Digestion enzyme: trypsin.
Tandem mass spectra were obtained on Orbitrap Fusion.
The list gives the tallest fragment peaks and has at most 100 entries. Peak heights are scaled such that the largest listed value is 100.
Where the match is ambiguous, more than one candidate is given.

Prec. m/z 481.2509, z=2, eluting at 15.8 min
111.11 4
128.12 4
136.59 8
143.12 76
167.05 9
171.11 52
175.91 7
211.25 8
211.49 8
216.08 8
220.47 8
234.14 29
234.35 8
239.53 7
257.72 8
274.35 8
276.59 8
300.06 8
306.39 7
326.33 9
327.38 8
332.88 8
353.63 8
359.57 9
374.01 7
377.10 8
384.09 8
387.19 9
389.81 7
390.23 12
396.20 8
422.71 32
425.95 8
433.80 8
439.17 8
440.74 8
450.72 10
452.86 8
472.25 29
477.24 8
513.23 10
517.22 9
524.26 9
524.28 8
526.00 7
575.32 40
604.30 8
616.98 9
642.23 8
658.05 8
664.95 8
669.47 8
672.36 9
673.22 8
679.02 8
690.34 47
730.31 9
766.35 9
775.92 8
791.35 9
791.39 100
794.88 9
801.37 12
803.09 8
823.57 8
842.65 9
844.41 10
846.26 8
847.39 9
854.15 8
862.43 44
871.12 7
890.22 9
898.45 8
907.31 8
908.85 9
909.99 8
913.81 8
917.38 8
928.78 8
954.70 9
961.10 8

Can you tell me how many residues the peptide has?
The peptide is 10 residues long.

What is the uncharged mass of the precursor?
Applying (m/z − 1.00728) × 2 yields 960.487 Da.

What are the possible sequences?
  VATDANGVSK [99%]

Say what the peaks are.
143.12 a2 | 171.11 b2 | 234.14 y2 | 390.23 y4 | 396.20 y8++ | 422.71 y9-H2O++ | 472.25 precursor-H2O++ | 575.32 y6 | 690.34 y7 | 791.39 y8 | 844.41 y9-H2O | 862.43 y9

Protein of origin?
Polyadenylate-binding protein (CHLRE_01g039300v5, A0A2K3E7A5), residues 145 to 154; the same sequence is also encoded elsewhere (other genes: 1).